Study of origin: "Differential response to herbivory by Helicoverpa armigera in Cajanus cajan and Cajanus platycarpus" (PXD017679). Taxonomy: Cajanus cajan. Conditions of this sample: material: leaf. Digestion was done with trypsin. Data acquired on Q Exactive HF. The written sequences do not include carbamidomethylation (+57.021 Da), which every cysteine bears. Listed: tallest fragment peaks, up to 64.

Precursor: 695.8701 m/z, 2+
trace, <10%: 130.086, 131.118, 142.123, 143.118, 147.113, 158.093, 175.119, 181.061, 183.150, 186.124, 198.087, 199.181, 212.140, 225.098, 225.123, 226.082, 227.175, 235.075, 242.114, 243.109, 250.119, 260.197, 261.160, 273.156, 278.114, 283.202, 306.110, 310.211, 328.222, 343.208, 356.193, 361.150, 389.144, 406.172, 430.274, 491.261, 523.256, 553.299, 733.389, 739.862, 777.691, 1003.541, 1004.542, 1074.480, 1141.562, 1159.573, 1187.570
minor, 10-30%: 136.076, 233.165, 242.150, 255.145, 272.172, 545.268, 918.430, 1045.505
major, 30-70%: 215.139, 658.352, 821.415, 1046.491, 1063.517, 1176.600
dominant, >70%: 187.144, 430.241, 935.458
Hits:
1. TLIQNYLDSAPR	confident
Modified residues: none
Chemical formula: C61H99N17O20
Error: +0.3 ppm
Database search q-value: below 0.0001
Source protein: Small ribosomal subunit protein uS4c (rps4, A0A151S242)
Precursor neutral mass: 1389.726 Da
Order taken from the database: T1-L2
Assigned peaks: 136.076: Y immonium, 158.093: y1-NH3, 175.119: y1, 187.144: a2, 199.181: int. LI-CO, 215.139: b2, 227.175: int. LI, 242.150: int. IQ, 243.109: int. QN, 250.119: int. NY-CO, 255.145: y2-NH3, 272.172: y2, 278.114: int. NY, 310.211: b3-H2O, 328.222: b3, 343.208: y3, 356.193: int. IQN, 406.172: int. QNY, 430.241: y4, 523.256: y9-H2O 2+, 545.268: y5, 553.299: b5-NH3, 658.352: y6, 733.389: b6, 821.415: y7, 918.430: y8-NH3, 935.458: y8, 1045.505: y9-H2O, 1046.491: y9-NH3, 1063.517: y9, 1159.573: y10-NH3, 1176.600: y10